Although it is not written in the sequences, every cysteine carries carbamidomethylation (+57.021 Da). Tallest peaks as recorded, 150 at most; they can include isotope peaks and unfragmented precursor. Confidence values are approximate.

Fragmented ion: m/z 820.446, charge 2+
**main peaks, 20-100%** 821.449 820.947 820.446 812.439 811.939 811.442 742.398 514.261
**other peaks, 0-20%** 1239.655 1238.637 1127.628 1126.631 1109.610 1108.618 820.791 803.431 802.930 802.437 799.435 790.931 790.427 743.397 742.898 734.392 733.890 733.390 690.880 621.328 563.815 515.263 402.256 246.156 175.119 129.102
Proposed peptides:
1. LERDPVITQADRAR [90%]
Molecular formula: C68H118N24O23; Backbone bonds with an ion: 5 of 13; From protein: Soluble lytic murein transglycosylase SdpA (sdpA, A0A0H3C7P1); Position in protein: 426-439; Observed mass: 1638.877 Da; Residues whose order the peaks leave open: L1-R3, P5-D11
Identified fragments: 175.12 = y1 | 246.16 = y2 | 402.26 = y3 | 514.26 = b4 | 515.26 = b4 iso1 | 563.82 = y10^2 | 621.33 = y11^2 | 733.39 = b13^2 | 733.89 = b13^2 iso1 | 734.39 = b13^2 iso2 | 811.44 = precursor-18^2 | 811.94 = precursor-17^2 | 812.44 = precursor-17^2 iso1 | 820.45 = precursor^2 | 820.95 = precursor^2 iso1 | 821.45 = precursor^2 iso2 | 1108.62 = y10-18 | 1126.63 = y10 | 1127.63 = y10 iso1 | 1238.64 = b11

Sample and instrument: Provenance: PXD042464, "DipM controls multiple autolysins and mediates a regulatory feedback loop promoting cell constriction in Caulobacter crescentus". Organism: Caulobacter vibrioides. Conditions of this sample: strain: NA1000 derivative; material: cells; extract: anti-FLAG co-immunoprecipitation after formaldehyde crosslinking. The peptides come from proteins digested with trypsin. The spectra come from Q Exactive Plus, and fragmentation was by HCD.